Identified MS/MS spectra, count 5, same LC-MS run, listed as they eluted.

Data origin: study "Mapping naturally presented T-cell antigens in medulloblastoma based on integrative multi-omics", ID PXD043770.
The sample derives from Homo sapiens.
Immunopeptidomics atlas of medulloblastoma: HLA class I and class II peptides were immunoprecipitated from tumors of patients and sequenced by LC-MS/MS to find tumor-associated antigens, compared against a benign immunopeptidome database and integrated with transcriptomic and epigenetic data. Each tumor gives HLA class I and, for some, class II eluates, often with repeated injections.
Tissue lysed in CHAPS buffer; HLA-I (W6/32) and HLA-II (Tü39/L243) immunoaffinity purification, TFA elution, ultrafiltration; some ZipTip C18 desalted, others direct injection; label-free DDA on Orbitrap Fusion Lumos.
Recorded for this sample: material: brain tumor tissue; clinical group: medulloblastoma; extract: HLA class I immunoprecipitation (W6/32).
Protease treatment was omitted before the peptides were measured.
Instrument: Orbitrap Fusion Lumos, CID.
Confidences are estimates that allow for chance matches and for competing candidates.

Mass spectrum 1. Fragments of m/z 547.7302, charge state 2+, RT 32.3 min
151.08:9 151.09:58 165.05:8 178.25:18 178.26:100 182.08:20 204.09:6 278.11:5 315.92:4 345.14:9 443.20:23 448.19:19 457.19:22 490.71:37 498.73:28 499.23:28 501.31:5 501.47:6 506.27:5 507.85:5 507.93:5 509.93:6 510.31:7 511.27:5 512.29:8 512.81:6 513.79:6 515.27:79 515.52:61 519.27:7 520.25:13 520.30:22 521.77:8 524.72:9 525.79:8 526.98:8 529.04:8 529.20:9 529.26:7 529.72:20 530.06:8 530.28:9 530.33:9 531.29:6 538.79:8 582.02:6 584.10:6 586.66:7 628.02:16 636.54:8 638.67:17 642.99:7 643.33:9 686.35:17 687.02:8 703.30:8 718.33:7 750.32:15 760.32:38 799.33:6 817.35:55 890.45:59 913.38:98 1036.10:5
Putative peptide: GGYGGSRDYY - 99%
Fragment annotation: 182.08 y1; 345.14 y2; 703.30 y5; 760.32 y6; 817.35 y7; 490.71 y8^2+; 278.11 b3; 750.32 b8; 913.38 b9; 457.19 b9^2+; 799.33 y7-H2O; 448.19 b9-H2O^2+

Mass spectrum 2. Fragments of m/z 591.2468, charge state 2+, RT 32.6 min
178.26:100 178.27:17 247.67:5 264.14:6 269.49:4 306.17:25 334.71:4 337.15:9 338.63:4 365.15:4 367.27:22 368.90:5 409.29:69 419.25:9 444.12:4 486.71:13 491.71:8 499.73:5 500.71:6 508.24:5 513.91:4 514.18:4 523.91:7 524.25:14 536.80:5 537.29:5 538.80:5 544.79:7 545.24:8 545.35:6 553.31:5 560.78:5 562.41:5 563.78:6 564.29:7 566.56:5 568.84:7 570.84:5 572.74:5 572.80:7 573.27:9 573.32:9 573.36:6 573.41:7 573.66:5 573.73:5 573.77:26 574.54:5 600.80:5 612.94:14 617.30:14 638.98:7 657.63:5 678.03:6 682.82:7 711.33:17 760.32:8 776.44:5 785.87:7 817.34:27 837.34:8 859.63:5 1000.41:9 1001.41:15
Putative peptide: SGGYGGSRDYY - 90%
Fragment annotation: 760.32 y6; 817.34 y7; 365.15 b4; 837.34 b9; 1000.41 b10; 500.71 b10^2+; 491.71 b10-H2O^2+; 337.15 a4

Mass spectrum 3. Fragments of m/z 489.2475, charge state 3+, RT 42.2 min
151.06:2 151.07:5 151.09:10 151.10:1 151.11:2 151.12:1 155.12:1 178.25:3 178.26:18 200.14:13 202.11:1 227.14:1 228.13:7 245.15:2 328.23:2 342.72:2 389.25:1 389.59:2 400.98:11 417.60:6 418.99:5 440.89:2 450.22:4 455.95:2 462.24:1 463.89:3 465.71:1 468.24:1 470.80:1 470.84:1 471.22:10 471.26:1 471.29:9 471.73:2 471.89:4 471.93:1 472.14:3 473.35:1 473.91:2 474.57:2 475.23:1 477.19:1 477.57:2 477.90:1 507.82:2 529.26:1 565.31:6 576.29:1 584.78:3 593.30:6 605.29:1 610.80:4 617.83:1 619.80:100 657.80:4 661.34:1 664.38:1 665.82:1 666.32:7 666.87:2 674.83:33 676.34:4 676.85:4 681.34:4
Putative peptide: NLSKEDDVRQYV - 99%
Fragment annotation: 565.31 y4; 664.38 y5; 576.29 y9^2+; 619.80 y10^2+; 676.34 y11^2+; 228.13 b2; 529.26 b9^2+; 593.30 b10^2+; 674.83 b11^2+; 610.80 y10-H2O^2+; 584.78 b10-NH3^2+; 665.82 b11-H2O^2+; 666.32 b11-NH3^2+; 200.14 a2; 676.85 y11^2+ isotope

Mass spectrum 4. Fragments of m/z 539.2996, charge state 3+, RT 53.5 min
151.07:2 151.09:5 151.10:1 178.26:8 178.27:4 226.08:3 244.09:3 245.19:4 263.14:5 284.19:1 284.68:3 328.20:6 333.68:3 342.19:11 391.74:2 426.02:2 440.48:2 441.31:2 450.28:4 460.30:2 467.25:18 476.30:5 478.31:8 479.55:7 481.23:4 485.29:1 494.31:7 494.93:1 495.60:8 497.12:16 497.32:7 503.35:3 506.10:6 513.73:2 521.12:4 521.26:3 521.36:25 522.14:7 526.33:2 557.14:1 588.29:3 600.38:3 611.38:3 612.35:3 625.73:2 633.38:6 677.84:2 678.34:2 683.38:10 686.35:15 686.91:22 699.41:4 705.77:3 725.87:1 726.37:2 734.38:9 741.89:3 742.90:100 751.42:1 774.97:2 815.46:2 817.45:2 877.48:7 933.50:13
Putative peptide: NELRVAPEEHPVLL - 90%
Fragment annotation: 245.19 y2; 441.31 y4; 933.50 y8; 467.25 y8^2+; 751.42 y13^2+; 244.09 b2; 612.35 b5; 683.38 b6; 342.19 b6^2+; 588.29 b10^2+; 686.35 b12^2+; 742.90 b13^2+; 226.08 b2-H2O; 333.68 b6-NH3^2+; 677.84 b12-NH3^2+; 734.38 b13-NH3^2+; 678.34 b12-NH3^2+ isotope

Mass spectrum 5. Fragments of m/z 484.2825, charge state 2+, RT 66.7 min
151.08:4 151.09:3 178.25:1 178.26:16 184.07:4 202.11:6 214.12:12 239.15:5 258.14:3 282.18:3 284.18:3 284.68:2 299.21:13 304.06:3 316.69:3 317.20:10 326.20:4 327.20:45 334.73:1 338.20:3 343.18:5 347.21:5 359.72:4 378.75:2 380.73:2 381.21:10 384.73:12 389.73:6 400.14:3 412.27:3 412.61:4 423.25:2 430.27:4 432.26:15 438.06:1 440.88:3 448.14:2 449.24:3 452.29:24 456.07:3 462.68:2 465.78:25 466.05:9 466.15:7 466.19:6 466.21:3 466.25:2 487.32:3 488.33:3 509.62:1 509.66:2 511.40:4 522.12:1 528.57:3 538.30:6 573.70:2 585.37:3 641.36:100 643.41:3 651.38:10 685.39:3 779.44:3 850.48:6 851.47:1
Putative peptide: GGVLPNIQAV - 99%
Fragment annotation: 430.27 y4; 641.36 y6; 214.12 b3; 327.20 b4; 538.30 b6; 651.38 b7; 779.44 b8; 850.48 b9; 299.21 a4